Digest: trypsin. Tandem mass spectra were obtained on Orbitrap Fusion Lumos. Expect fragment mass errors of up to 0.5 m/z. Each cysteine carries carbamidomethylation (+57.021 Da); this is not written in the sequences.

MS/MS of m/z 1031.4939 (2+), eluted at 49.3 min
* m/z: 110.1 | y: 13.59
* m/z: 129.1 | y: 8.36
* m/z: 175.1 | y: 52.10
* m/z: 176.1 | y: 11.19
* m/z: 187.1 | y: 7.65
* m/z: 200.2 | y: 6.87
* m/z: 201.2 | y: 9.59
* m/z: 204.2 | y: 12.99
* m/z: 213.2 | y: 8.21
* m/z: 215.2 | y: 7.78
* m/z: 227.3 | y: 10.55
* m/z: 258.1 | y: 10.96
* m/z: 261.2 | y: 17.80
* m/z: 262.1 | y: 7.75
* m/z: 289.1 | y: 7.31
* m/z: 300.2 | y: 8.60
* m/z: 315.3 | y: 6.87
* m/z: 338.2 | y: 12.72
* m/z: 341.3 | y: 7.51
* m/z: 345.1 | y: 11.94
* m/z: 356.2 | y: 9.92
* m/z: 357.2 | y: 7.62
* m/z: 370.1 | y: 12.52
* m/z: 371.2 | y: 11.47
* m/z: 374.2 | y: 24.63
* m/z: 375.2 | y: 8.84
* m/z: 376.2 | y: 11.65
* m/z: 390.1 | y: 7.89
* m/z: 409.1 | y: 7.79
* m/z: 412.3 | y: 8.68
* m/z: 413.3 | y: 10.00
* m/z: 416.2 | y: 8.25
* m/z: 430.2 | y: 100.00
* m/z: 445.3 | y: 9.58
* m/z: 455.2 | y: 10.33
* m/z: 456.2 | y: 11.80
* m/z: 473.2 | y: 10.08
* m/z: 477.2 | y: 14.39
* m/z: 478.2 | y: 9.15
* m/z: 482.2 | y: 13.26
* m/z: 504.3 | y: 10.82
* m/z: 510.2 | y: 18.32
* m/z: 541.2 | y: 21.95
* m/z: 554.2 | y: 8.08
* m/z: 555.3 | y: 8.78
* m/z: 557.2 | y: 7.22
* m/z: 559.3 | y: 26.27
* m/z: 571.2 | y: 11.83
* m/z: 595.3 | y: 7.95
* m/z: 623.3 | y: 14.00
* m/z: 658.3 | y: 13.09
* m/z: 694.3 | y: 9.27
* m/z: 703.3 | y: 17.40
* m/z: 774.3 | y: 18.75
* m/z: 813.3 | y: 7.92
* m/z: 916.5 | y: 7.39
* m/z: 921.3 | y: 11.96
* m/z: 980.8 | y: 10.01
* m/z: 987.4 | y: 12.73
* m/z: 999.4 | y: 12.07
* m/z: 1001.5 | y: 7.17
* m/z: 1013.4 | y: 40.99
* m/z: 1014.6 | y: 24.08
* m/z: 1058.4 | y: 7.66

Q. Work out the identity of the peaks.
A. y1 +R 175.1 | y2 +S 262.1 | y3 +N 376.2 | y6 +PTE 703.3 | y7 +A 774.3 | y8 +F 921.3 | y9 +H 1058.4 | b2 +TL 215.2 | b5 +TGH 510.2 | b6 +L 623.3 | b7 +A 694.3 | a2 187.1 | a4 345.1 | a5 482.2 | a6 595.3 | a8 813.3 | imm(H) 110.1

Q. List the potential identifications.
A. TLTGHLAM[Oxidation]YHFAPTENSR
How sure: 0.99
Competing matches: none

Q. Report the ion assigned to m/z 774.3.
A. The peak at m/z 774.3 is y7: the last 7 residues (APTENSR), charge 1+.